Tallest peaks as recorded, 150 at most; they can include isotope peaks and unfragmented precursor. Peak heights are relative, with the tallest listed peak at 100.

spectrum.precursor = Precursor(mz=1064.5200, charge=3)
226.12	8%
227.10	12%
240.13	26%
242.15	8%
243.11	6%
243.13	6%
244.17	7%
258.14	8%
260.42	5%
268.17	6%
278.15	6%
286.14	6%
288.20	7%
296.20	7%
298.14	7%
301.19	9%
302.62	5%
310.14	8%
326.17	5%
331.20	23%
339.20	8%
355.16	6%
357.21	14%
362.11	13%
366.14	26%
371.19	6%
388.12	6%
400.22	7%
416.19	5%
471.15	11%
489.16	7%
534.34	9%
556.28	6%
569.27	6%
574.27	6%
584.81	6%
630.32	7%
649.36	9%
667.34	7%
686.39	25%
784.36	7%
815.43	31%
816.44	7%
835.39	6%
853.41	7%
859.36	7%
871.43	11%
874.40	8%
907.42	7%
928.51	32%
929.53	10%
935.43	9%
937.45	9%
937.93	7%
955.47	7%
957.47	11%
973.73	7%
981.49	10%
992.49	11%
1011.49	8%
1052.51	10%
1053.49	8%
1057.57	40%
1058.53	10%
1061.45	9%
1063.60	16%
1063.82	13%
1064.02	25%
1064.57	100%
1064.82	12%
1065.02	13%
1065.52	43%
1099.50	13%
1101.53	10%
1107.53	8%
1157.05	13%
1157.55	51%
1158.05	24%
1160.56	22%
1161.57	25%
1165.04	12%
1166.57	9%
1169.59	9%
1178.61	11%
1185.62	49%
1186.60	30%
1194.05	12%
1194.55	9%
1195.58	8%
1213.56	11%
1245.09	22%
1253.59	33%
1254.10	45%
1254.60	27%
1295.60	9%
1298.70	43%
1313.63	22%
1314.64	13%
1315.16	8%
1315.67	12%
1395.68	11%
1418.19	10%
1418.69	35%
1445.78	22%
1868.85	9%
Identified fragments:
m/z 244.17: y2
m/z 686.39: y6
m/z 815.43: y7
m/z 928.51: y8
m/z 1057.57: y9
m/z 1185.62: y10
m/z 1298.70: y11
m/z 1445.78: y12
m/z 1160.56: y19²⁺
m/z 1253.59: y20²⁺
m/z 258.14: b2
m/z 357.21: b3
m/z 871.43: b7
m/z 1101.53: b9
m/z 584.81: y10-NH3²⁺
m/z 1245.09: y20-NH3²⁺
m/z 240.13: b2-H2O
m/z 339.20: b3-H2O
m/z 667.34: b6-H2O
m/z 853.41: b7-H2O
m/z 955.47: b8-NH3
m/z 937.93: b15-H2O²⁺
m/z 1058.53: prec-NH3³⁺
m/z 371.19: int(LQE)
m/z 816.44: y7+i
m/z 1254.10: y20²⁺+i
m/z 1254.60: y20²⁺+2i
Putative IDs:
1. EKVDNVWTEESWNQFLQELETGQRPK at M+1, probability 90%
PTMs: none | Elemental formula: C141H212N38O47 | Calculated mass: 3189.5367 Da | Intensity explained: 35% | From protein: Vinexin (SORBS3, O60504) | Organism: Homo sapiens | Precursor neutral mass: 3190.538 Da (M+1 peak) | Residues the ladder does not order: E1-K2, D4-V6, T8-E9, E10-Q14, T21-R24, P25-K26

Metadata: Organism: Homo sapiens. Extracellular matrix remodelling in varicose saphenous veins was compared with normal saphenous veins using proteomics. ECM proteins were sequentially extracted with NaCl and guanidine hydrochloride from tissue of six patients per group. Sample conditions: material: saphenous vein tissue; clinical group: normal saphenous vein; extract: 4 M guanidine hydrochloride extract. Proteins were proteolysed with trypsin. Fragmented using HCD.